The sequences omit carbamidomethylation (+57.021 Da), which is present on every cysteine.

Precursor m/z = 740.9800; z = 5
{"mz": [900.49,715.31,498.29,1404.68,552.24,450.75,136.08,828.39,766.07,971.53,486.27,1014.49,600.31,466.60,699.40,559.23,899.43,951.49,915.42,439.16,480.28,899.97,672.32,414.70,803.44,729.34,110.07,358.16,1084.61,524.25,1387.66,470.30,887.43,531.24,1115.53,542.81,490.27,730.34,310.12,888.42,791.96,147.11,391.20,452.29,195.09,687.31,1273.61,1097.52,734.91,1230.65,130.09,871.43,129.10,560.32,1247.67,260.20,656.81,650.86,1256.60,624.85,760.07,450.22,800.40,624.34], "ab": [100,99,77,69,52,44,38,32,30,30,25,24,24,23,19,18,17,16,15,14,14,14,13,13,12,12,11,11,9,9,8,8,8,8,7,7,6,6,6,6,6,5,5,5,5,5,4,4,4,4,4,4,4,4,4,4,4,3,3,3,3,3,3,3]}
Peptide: QFYHLGWVTGTGGGISLKHGDEIYIAPSGVQKER - 0.60
Precursor neutral mass: 3699.864 Da
Fragment assignments:
mz,ion
110.07,Imm-H
136.08,Imm-Y
195.09,internal-HG
310.12,internal-HGD
439.16,internal-HGDE
450.75,y8^2
486.27,y9^2
542.81,y10^2
559.23,b4-NH3
560.32,y4
600.31,y16^3
624.34,y11^2
624.85,y11^2 13C
672.32,b5-NH3
729.34,b6-NH3
803.44,y7
899.97,y16^2
900.49,y8
915.42,b7-NH3
971.53,y9
1014.49,b8-NH3
1084.61,y10
1115.53,b9-NH3
1230.65,y11-NH3
1247.67,y11
1273.61,b11-NH3
1387.66,b13-NH3
1404.68,b13

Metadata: The biological source of the sample is Homo sapiens. Digest: trypsin. Fragmentation method: HCD.